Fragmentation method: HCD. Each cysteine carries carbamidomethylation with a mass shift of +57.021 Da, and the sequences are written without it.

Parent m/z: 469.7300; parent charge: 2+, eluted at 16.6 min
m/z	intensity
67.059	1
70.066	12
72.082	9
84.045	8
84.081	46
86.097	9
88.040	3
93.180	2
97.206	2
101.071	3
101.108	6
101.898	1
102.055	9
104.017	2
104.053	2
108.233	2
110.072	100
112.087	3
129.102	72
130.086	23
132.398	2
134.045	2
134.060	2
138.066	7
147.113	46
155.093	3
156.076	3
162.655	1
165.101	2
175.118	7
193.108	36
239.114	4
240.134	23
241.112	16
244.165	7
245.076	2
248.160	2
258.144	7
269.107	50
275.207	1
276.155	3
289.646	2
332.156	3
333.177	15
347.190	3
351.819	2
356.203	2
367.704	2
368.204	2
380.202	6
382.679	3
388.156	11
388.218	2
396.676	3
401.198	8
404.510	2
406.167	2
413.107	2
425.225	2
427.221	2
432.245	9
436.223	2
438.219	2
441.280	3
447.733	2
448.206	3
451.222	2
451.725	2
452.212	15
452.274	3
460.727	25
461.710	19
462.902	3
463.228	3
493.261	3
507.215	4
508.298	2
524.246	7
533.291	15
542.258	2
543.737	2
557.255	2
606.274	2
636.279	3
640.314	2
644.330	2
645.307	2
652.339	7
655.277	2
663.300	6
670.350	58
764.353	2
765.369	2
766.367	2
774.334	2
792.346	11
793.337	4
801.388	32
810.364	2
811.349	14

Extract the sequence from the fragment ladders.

For the precursor at m/z 469.7300 in charge state 2+, the neutral mass is 937.445 Da.

Start at 19.018 (water plus a proton) and follow the y series from the C-terminus:
y1 147.113: +128.095 = K
y2 276.155: +129.042 = E
y3 333.177: +57.022 = G
y4 432.245: +99.068 = V
y5 533.291: +101.046 = T
y6 670.350: +137.059 = H
y7 801.388: +131.038 = M
Spacing between the final y ion and MH+: 137.06 = H

Reading from the N-terminal end, the b series starts at a proton (1.007):
b2 269.107: +268.100 = possibly H + M (order not shown)
b3 406.167: +137.060 = H
b4 507.215: +101.048 = T
b5 606.274: +99.059 = V
b6 663.300: +57.026 = G
b7 792.346: +129.046 = E
Interval from the last b ion to the full peptide (MH+ less H2O): 128.10 = K

HMHTVGEK matches; calculated mass 937.444 Da.

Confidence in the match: 0.99
Marked peaks: {"147.113": "y1", "276.155": "y2", "333.177": "y3", "432.245": "y4", "533.291": "y5", "670.350": "y6", "801.388": "y7", "401.198": "y7^2+", "269.107": "b2", "406.167": "b3", "507.215": "b4", "606.274": "b5", "663.300": "b6", "332.156": "b6^2+", "792.346": "b7", "396.676": "b7^2+", "129.102": "y1-H2O", "130.086": "y1-NH3", "258.144": "y2-H2O", "652.339": "y6-H2O", "388.156": "b3-H2O", "774.334": "b7-H2O", "241.112": "a2", "764.353": "a7", "460.727": "p-H2O^2+", "239.114": "int(HT)", "72.082": "imm(V)", "84.045": "imm(E-H2O)", "84.081": "imm(K-NH3)", "101.108": "imm(K)", "102.055": "imm(E)", "104.053": "imm(M)", "110.072": "imm(H)"}